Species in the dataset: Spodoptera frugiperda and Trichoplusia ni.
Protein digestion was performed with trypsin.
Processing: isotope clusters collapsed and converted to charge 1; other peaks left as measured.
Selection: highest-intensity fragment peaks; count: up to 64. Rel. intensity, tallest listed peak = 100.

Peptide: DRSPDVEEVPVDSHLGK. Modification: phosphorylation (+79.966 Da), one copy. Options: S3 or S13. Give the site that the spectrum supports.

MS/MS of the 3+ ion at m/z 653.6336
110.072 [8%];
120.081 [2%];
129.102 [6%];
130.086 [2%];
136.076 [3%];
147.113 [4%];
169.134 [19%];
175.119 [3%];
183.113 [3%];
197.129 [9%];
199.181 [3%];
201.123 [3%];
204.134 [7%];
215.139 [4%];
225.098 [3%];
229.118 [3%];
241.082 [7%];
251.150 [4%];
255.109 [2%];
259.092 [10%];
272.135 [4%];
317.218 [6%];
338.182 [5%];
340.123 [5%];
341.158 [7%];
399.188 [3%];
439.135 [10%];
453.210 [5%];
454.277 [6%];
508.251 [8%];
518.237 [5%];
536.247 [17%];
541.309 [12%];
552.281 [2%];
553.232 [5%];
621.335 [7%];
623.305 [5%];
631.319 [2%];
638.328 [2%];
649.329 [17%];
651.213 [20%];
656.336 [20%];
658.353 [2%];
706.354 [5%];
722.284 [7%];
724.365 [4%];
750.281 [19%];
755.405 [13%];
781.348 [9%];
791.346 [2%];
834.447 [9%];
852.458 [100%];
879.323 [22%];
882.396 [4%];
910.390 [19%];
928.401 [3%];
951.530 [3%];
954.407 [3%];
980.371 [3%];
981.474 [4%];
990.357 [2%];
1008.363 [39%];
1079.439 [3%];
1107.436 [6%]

The modification is on S3: DRS[Phospho]PDVEEVPVDSHLGK. y8 at 852.458, b7 at 879.323 and b8 at 1008.363: consistent with S3, not with S13.

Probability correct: 99%
Peaks accounted for: 147.11: y1; 204.13: y2; 317.22: y3; 454.28: y4; 541.31: y5; 656.34: y6; 755.41: y7; 852.46: y8; 951.53: y9; 272.14: b2; 439.14: b3; 651.21: b5; 750.28: b6; 879.32: b7; 1008.36: b8; 1107.44: b9; 129.10: y1-H2O; 130.09: y1-NH3; 638.33: y6-H2O; 834.45: y8-H2O; 255.11: b2-NH3; 341.16: b3-H3PO4; 553.23: b5-H3PO4; 781.35: b7-H3PO4; 910.39: b8-H3PO4; 990.36: b8-H2O; 722.28: a6; 980.37: a8; 1079.44: a9; 169.13: internal VP-CO; 197.13: internal VP; 201.12: internal VE-CO; 225.10: internal SH; 229.12: internal VE; 241.08: internal EE-H2O; 251.15: internal HL; 259.09: internal EE; 338.18: internal SHL; 340.12: internal DSH; 399.19: internal PVDS; 453.21: internal DSHL; 536.25: internal PVDSH; 649.33: internal PVDSHL; 110.07: H immonium